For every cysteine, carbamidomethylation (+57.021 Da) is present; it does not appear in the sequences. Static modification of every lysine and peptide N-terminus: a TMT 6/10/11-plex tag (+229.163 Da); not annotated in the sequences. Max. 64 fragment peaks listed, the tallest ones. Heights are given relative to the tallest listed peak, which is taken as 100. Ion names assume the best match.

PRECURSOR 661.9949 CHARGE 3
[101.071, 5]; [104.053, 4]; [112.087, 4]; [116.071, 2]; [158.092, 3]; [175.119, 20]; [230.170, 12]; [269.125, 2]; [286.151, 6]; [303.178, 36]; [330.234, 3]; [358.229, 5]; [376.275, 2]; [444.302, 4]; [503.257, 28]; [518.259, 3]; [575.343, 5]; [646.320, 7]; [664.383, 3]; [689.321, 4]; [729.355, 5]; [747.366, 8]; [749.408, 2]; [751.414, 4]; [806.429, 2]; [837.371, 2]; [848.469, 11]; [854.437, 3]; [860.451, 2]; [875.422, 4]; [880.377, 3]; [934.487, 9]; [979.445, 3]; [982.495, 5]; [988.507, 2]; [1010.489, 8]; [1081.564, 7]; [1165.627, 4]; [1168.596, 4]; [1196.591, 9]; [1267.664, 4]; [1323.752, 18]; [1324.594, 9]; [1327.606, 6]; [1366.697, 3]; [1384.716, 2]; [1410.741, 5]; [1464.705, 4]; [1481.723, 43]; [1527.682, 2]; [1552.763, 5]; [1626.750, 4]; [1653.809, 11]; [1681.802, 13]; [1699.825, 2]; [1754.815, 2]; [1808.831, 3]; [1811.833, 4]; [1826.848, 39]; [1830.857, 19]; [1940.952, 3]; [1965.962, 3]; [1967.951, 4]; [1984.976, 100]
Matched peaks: nothing assigned
Peptide: no reliable match

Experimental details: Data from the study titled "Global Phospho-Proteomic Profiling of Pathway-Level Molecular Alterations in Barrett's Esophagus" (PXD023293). Sampled organism(s): Homo sapiens. The sample: material: esophageal biopsy; multiplexed: Barrett's esophagus, paired adjacent normal and non-Barrett's control biopsies. Protease: trypsin. Acquisition instrument: Q Exactive HF-X. Fragments with a clear isotope pattern were recalculated as singly charged ions.